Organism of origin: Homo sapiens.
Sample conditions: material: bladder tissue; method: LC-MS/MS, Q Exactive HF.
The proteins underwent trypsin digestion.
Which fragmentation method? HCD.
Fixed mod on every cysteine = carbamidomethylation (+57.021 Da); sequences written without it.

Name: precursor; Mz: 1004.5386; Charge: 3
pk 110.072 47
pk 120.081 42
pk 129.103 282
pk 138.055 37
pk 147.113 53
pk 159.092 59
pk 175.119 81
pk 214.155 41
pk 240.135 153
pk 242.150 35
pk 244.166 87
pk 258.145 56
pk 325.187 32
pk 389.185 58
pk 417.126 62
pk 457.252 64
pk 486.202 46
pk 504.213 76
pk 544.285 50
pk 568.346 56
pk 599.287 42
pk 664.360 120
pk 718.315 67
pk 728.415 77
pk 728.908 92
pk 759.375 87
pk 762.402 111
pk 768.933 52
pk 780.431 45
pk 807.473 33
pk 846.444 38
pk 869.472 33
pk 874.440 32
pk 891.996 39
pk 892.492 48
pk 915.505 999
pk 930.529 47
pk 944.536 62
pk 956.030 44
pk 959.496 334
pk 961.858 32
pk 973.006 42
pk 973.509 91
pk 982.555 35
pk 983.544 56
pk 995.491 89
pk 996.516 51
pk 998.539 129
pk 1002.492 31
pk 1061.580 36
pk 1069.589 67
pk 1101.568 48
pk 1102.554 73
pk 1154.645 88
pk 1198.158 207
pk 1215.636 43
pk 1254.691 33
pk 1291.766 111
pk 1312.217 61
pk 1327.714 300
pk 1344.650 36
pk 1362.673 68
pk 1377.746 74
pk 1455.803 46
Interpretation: EKMDISGLQVQDIVKPNTAHTFIITGR
Chance of being right: 99%
Molecular formula: C132H219N37O41S
Cleavages seen: 15 of 26
Source protein: FYVE, RhoGEF and PH domain-containing protein 3 (FGD3, Q5JSP0)
Location: 417-443
Organism: Homo sapiens
Measured neutral mass: 3010.594 Da
Residues the ladder does not order: E1-K2, G7-L8, I13-V14, P16-A19, T21-G26
Fragment assignments:
y1 +R: 175.119
y7: 807.473
y8 +H: 944.536
y12: 1327.714
y12++: 664.360
y13 +K: 1455.803
y13++: 728.415
y16++ +DIV: 891.996
y17++ +Q: 956.030
y19++ +QV: 1069.589
y21++ +GL: 1154.645
y22++ +S: 1198.158
y23++ +I: 1254.691
y24++ +D: 1312.217
y25++ +M: 1377.746
b2 +EK: 258.145
b3 +M: 389.185
b4 +D: 504.213
b8: 874.440
b9 +Q: 1002.492
b10 +V: 1101.568
b12 +QD: 1344.650
y14-H2O++: 768.933
b2-H2O: 240.135
b4-H2O: 486.202
b5-H2O: 599.287
a8: 846.444
prec-H2O+++: 998.539
immonium H: 110.072
immonium F: 120.081
y16++ 13C: 892.492